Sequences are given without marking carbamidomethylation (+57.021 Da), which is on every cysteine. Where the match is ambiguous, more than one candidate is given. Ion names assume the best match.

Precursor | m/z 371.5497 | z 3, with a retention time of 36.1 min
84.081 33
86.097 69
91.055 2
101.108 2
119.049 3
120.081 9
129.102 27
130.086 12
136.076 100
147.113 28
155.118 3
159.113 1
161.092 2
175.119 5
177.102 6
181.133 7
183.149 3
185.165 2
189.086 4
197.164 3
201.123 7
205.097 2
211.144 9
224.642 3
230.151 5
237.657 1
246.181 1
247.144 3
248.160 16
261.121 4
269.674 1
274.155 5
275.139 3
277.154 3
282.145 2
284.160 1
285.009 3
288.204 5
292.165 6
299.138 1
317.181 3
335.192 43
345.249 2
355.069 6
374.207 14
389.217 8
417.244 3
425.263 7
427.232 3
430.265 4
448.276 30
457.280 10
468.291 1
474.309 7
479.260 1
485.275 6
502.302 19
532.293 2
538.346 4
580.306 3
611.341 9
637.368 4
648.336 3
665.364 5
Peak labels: 147.113: y1 | 248.160: y2 | 335.192: y3 | 448.276: y4 | 224.642: y4++ | 611.341: y5 | 292.165: b2 | 389.217: b3 | 502.302: b4 | 665.364: b5 | 129.102: y1-H2O | 130.086: y1-NH3 | 230.151: y2-H2O | 317.181: y3-H2O | 430.265: y4-H2O | 274.155: b2-H2O | 275.139: b2-NH3 | 485.275: b4-NH3 | 648.336: b5-NH3 | 101.108: a1 | 474.309: a4 | 637.368: a5 | 161.092: internal ST-CO | 183.149: internal PL-CO | 189.086: internal ST | 201.123: internal LS | 211.144: internal PL | 261.121: internal YP | 277.154: internal LY | 374.207: internal YPL | 84.081: K-NH3 immonium | 86.097: L/I immonium | 136.076: Y immonium
Rank 1: KYPLYLSTK
Conf.: 99%
Monoisotopic mass: 1111.6277 Da
Matched intensity: 83%
Bonds covered: 7 of 8
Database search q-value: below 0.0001
Observed mass: 1111.627 Da

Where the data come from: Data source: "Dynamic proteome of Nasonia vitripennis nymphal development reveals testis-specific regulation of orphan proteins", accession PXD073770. The sample was taken from Nasonia vitripennis. The protease here was trypsin. The instrument was Q Exactive HF.